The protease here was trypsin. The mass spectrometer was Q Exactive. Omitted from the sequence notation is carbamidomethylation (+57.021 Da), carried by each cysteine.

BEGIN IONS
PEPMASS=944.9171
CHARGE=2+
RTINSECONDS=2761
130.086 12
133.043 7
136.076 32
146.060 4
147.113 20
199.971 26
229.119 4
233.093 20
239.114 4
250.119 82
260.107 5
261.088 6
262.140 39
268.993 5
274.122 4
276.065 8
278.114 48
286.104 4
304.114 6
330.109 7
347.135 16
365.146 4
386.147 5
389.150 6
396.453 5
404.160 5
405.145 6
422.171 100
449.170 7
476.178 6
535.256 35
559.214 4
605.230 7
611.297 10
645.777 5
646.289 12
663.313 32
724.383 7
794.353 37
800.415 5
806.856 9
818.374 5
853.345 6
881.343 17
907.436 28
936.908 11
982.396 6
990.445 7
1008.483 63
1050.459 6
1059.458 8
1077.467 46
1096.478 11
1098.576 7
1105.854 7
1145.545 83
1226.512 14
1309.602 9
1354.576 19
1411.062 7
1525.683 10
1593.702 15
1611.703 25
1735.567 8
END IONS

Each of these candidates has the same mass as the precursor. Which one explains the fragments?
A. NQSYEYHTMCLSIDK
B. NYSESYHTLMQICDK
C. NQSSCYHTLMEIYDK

B = NYSESYHTLMQICDK. b and y ion matches: 2 for A, 16 for B and 2 for C.

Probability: 0.99
Peak identities: [(130.086, "y1-NH3"), (133.043, "C(cam) immonium"), (136.076, "Y immonium"), (147.113, "y1"), (239.114, "int HT"), (250.119, "a2"), (260.107, "b2-H2O"), (261.088, "b2-NH3"), (262.140, "y2"), (274.122, "int IC"), (276.065, "int CD"), (278.114, "b2"), (286.104, "int SES-H2O"), (304.114, "int SES"), (347.135, "b3-H2O"), (365.146, "b3"), (389.150, "int ICD"), (404.160, "y3-H2O"), (405.145, "y3-NH3"), (422.171, "y3"), (476.178, "b4-H2O"), (535.256, "y4"), (646.289, "y5-NH3"), (663.313, "y5"), (794.353, "y6"), (853.345, "a7"), (881.343, "b7"), (907.436, "y7"), (982.396, "b8"), (1008.483, "y8"), (1077.467, "b9-H2O"), (1145.545, "y9"), (1226.512, "b10"), (1354.576, "b11"), (1593.702, "y13-H2O"), (1611.703, "y13")]